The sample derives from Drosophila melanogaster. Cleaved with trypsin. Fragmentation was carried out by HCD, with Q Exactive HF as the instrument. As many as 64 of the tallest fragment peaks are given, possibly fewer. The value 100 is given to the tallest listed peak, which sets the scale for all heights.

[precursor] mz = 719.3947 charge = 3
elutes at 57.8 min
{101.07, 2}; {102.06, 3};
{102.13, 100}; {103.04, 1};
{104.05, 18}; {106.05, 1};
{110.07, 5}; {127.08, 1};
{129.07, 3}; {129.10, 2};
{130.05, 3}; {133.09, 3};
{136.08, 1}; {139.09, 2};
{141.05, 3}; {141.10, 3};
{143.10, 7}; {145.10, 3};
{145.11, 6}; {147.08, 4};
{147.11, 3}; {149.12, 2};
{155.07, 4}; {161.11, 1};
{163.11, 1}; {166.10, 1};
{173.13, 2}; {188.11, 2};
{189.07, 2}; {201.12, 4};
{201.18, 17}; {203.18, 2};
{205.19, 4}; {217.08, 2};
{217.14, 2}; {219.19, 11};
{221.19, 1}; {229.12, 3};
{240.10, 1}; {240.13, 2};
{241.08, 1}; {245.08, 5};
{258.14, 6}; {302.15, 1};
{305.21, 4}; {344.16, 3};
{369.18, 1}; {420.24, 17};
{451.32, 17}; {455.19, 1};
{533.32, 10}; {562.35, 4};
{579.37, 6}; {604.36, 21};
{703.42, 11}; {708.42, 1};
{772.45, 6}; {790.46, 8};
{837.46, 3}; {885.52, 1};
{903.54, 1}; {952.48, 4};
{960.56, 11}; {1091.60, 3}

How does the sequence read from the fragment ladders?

Given a precursor m/z of 719.3947 and a charge of 3+, the neutral mass equals 2155.162 Da.

y series, read from the C-terminus, starting from water plus a proton (19.018):
y1 451.32: +432.30 = K(+304.21)
y2 579.37: +128.05 = Q
y3 708.42: +129.05 = E
y4 837.46: +129.04 = E
y5 952.48: +115.02 = D
Step from the final y ion to the whole peptide (MH+): 1203.69 = residues not identified by this step

b series, N-terminal end first, starting from the mass of a proton (1.007):
b1 420.24: +419.23 = D with the terminal +304.21
b2 533.32: +113.08 = L/I
b3 604.36: +71.04 = A
b4 703.42: +99.06 = V
b5 790.46: +87.04 = S
b6 903.54: +113.08 = L/I
b7 960.56: +57.02 = G
b8 1091.60: +131.04 = M

From b 1091.60, y 952.48 and the neutral mass: 113.10 = L/I

For the matched peptide, [iTRAQ8plex]-DLAVSLGMLDEEQK[iTRAQ8plex], the calculated mass is 2155.166 Da. The mass differences alone cannot distinguish L from I.

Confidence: 99%
Interpreted peaks: 451.32 y1, 579.37 y2, 708.42 y3, 837.46 y4, 952.48 y5, 420.24 b1, 533.32 b2, 604.36 b3, 703.42 b4, 790.46 b5, 903.54 b6, 960.56 b7, 1091.60 b8, 562.35 y2-NH3, 772.45 b5-H2O, 885.52 b6-H2O, 240.13 internal-AVS-H2O, 258.14 internal-AVS, 302.15 internal-LGM, 101.07 Q immonium, 102.06 E immonium, 104.05 M immonium